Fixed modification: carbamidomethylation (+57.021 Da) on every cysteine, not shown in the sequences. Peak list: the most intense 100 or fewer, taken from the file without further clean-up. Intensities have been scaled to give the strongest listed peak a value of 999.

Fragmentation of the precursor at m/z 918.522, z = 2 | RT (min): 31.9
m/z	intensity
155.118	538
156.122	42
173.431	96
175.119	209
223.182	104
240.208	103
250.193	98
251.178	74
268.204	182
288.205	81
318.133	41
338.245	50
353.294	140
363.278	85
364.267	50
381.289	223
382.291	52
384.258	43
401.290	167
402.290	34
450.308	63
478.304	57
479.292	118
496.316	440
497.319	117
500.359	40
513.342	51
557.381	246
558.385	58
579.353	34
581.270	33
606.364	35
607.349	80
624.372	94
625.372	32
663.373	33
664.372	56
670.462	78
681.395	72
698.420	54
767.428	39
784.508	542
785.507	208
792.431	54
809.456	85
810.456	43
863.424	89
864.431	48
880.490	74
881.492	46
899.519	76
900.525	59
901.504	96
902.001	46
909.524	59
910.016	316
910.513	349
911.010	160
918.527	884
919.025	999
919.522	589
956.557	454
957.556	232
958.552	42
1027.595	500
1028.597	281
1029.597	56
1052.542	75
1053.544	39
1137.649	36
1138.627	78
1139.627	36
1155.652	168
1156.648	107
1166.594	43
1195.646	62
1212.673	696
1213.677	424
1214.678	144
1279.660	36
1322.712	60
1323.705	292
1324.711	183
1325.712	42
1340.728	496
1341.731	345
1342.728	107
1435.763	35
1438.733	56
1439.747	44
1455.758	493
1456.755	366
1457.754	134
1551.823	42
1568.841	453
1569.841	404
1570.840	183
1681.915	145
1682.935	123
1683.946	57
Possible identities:
1. [Delta:H(2)C(2)]-KLLDQGQAGDNIGVLLR [very likely]
Modifications: an acetaldehyde adduct on the N-terminus | Bond coverage: 16 of 16 | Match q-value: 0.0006 | Source protein: Elongation factor Tu (tuf, Q8R603) | Taxon: Fusobacterium nucleatum | Measured neutral mass: 1835.029 Da
Ions assigned:
175.12	y_1
288.21	y_2
401.29	y_3
500.36	y_4
557.38	y_5
670.46	y_6
784.51	y_7
899.52	y_8
956.56	y_9
1027.60	y_10
1155.65	y_11
1212.67	y_12
1340.73	y_13
1455.76	y_14
1568.84	y_15
1681.92	y_16
155.12	b_1
268.20	b_2
381.29	b_3
496.32	b_4
624.37	b_5
681.40	b_6
809.46	b_7
880.49	b_8
1052.54	b_10
1166.59	b_11
1279.66	b_12
1435.76	b_14
384.26	y_3-NH3
1137.65	y_11-H2O
1138.63	y_11-NH3
1195.65	y_12-NH3
1322.71	y_13-H2O
1323.71	y_13-NH3
1438.73	y_14-NH3
1551.82	y_15-NH3
250.19	b_2-H2O
251.18	b_2-NH3
363.28	b_3-H2O
364.27	b_3-NH3
478.30	b_4-H2O
479.29	b_4-NH3
606.36	b_5-H2O
607.35	b_5-NH3
663.37	b_6-H2O
664.37	b_6-NH3
792.43	b_7-NH3
240.21	a_2
353.29	a_3
909.52	parent-H2O²⁺
910.02	parent-NH3²⁺
918.53	parent²⁺
156.12	b_1 13C
382.29	b_3 13C
402.29	y_3 13C
497.32	b_4 13C
558.39	y_5 13C
625.37	b_5 13C
785.51	y_7 13C
810.46	b_7 13C
881.49	b_8 13C
900.53	y_8 13C
910.51	parent-NH3²⁺ 13C
911.01	parent-NH3²⁺ 13C2
919.03	parent²⁺ 13C
919.52	parent²⁺ 13C2
957.56	y_9 13C
958.55	y_9 13C2
1028.60	y_10 13C
1029.60	y_10 13C2
1053.54	b_10 13C
1139.63	y_11-NH3 13C
1156.65	y_11 13C
1213.68	y_12 13C
1214.68	y_12 13C2
1324.71	y_13-NH3 13C
1325.71	y_13-NH3 13C2
1341.73	y_13 13C
1342.73	y_13 13C2
1439.75	y_14-NH3 13C
1456.76	y_14 13C
1457.75	y_14 13C2
1569.84	y_15 13C
1570.84	y_15 13C2

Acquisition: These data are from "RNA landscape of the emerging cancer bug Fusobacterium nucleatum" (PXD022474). Species: Fusobacterium nucleatum subsp. nucleatum ATCC 23726. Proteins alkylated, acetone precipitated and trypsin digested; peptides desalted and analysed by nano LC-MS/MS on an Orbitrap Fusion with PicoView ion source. Sample details: strain: ATCC 23726. Protease used: trypsin. Instrument: Orbitrap Fusion; fragmentation: HCD.